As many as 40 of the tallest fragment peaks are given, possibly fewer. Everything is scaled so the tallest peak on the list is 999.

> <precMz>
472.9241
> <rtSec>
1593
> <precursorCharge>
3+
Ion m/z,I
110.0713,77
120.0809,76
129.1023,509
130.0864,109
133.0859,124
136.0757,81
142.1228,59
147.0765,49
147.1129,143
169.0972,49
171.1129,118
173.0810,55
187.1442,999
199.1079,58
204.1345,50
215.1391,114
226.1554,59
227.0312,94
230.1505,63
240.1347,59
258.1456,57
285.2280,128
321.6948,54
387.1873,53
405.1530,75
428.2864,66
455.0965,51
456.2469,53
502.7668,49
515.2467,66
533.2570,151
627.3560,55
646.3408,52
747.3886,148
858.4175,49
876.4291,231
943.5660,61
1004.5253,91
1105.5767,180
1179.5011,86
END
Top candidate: TLPTKETIEQEK - 0.99
Elemental formula: C61H105N15O23; Bond coverage: 8 of 11; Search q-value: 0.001; Protein: Thymosin beta-10 (TMSB10, P63313); Protein positions: 28-39; Precursor neutral mass: 1415.750 Da; Order taken from the database: T1-L2, E9-E11
Ions assigned:
187.1442,a2
129.1023,y1-H2O
876.4291,y7
1105.5767,y9
533.2570,y4
747.3886,y6
147.1129,y1
171.1129,PT-CO internal
215.1391,b2
130.0864,y1-NH3
1004.5253,y8
515.2467,y4-H2O
230.1505,TK internal
199.1079,PT internal
258.1456,y2-H2O
387.1873,y3-NH3
456.2469,PTKE internal
646.3408,y5
858.4175,y7-H2O
502.7668,y8++

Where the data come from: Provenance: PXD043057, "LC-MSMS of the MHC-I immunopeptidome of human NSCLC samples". The sample material stems from Homo sapiens. A protease was not used on the sample before the peptides were measured. The peptides were measured on orbitrap.